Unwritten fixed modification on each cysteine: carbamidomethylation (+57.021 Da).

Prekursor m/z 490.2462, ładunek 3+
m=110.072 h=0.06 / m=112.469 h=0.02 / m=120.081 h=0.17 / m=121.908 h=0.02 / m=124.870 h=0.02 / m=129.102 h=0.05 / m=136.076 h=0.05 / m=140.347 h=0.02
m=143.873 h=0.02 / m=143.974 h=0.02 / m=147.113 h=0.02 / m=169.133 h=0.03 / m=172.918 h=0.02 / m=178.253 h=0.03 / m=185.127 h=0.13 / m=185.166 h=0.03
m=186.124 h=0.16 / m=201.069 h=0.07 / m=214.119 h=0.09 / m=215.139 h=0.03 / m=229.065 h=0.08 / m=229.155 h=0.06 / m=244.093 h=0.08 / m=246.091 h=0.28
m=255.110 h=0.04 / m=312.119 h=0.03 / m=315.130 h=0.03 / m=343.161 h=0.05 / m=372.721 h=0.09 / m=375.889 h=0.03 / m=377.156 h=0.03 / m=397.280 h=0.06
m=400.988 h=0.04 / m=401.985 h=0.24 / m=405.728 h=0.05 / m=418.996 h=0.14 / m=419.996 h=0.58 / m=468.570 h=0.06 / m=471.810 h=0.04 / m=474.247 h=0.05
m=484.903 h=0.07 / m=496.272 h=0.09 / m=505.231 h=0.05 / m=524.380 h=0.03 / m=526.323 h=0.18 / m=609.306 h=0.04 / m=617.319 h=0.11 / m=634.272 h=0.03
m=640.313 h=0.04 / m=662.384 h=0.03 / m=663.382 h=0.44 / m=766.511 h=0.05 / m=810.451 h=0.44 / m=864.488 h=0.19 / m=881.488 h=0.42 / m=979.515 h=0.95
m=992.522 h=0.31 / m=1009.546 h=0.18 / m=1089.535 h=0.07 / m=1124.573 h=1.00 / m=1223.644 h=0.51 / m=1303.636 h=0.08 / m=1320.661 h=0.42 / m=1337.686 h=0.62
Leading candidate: MNVDQAFHELVR[Label:13C(6)15N(4)] (0.99)
Mods: a heavy SILAC label on R12; Calculated monoisotopic mass: 1467.7168 Da; Error: -0.0 ppm; Share of listed intensity explained: 62%; Protein: Ras-related protein R-Ras2 (RRAS2, P62070); Protein positions: 162-173; Neutral mass: 1467.717 Da; Residues the ladder does not order: L10-V11
Matched peaks:
m=110.072 h=0.06 Imm-H / m=112.469 h=0.02 ? / m=120.081 h=0.17 Imm-F / m=121.908 h=0.02 ? / m=124.870 h=0.02 ? / m=129.102 h=0.05 ? / m=136.076 h=0.05 ? / m=140.347 h=0.02 ?
m=143.873 h=0.02 ? / m=143.974 h=0.02 ? / m=147.113 h=0.02 ? / m=169.133 h=0.03 ? / m=172.918 h=0.02 ? / m=178.253 h=0.03 ? / m=185.127 h=0.13 y1 / m=185.166 h=0.03 ?
m=186.124 h=0.16 internal NV-CO / m=201.069 h=0.07 ? / m=214.119 h=0.09 internal NV / m=215.139 h=0.03 ? / m=229.065 h=0.08 b2-NH3 / m=229.155 h=0.06 ? / m=244.093 h=0.08 internal DQ / m=246.091 h=0.28 b2
m=255.110 h=0.04 ? / m=312.119 h=0.03 ? / m=315.130 h=0.03 internal DQA / m=343.161 h=0.05 internal VDQ / m=372.721 h=0.09 ? / m=375.889 h=0.03 ? / m=377.156 h=0.03 ? / m=397.280 h=0.06 y3
m=400.988 h=0.04 ? / m=401.985 h=0.24 ? / m=405.728 h=0.05 y6++ / m=418.996 h=0.14 ? / m=419.996 h=0.58 ? / m=468.570 h=0.06 ? / m=471.810 h=0.04 ? / m=474.247 h=0.05 ?
m=484.903 h=0.07 ? / m=496.272 h=0.09 y8-H2O++ / m=505.231 h=0.05 ? / m=524.380 h=0.03 ? / m=526.323 h=0.18 y4 / m=609.306 h=0.04 ? / m=617.319 h=0.11 ? / m=634.272 h=0.03 ?
m=640.313 h=0.04 ? / m=662.384 h=0.03 ? / m=663.382 h=0.44 y5 / m=766.511 h=0.05 ? / m=810.451 h=0.44 y6 / m=864.488 h=0.19 ? / m=881.488 h=0.42 y7 / m=979.515 h=0.95 ?
m=992.522 h=0.31 y8-NH3 / m=1009.546 h=0.18 y8 / m=1089.535 h=0.07 ? / m=1124.573 h=1.00 y9 / m=1223.644 h=0.51 y10 / m=1303.636 h=0.08 ? / m=1320.661 h=0.42 y11-NH3 / m=1337.686 h=0.62 y11

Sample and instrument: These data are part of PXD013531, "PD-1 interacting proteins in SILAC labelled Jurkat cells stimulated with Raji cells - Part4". The origin of the sample is Homo sapiens. Jurkat-PD-1-OST cells mixed with SILAC heavy (Lys8/Arg10) Raji cells plus SEE, lysed in n-dodecyl-β-maltoside, Strep-Tactin affinity purification, trypsin digestion; Orbitrap Fusion Lumos HCD data-dependent acquisition. Conditions of this sample: strain: Jurkat T cells with heavy-labelled Raji B cells; material: PD-1-OST affinity-purified complexes from cell lysate; extract: Strep-Tactin affinity purification. Cleavage enzyme: trypsin. Measurements were performed with Orbitrap Fusion Lumos as the instrument. These are deconvoluted peaks, so an ion of higher charge, the precursor included, can appear at its 1+ m/z.